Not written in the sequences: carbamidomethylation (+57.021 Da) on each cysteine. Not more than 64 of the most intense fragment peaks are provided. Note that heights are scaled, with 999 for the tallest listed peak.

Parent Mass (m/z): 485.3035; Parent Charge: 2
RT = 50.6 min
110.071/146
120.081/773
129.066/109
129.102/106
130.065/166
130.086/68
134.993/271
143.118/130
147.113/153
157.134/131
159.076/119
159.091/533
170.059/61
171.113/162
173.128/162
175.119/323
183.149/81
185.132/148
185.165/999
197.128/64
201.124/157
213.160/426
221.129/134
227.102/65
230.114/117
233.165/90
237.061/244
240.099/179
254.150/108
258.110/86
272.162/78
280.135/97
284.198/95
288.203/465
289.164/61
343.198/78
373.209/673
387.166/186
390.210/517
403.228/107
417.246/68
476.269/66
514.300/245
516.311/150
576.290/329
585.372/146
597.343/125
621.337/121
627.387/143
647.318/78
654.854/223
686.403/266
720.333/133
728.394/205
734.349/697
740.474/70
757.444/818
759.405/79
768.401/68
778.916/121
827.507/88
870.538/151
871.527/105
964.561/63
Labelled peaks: y1 +K = 147.11, y3 +PE = 373.21, y6 +SLL = 686.40, y7 +A = 757.44, y8 +L = 870.54, b2 +VL = 213.16, b3 +A = 284.20, y1-H2O = 129.10, y1-NH3 = 130.09, a2 = 185.17, int(LAS-H2O) = 254.15, int(LAS) = 272.16
Likeliest peptide: VLASLLPEK (near certain)
Mods: none
Theoretical neutral mass: 968.5906 Da
Matched intensity: 30%
Bonds covered: 5 of 8
Protein's organism: Mus musculus
Measured neutral mass: 968.592 Da
Residues the ladder does not order: S4-L6, P7-E8

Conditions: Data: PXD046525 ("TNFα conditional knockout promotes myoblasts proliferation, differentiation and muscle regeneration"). The sample material stems from Mus musculus. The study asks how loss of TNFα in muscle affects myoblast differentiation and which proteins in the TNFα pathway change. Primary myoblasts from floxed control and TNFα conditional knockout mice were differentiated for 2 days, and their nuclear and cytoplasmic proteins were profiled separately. Sample details: material: primary myoblasts; genotype: floxed control (Tnf flox); time: 2 days differentiation; extract: cytoplasmic protein fraction. enzyme=trypsin. Instrument and fragmentation method: Orbitrap Exploris 480, HCD.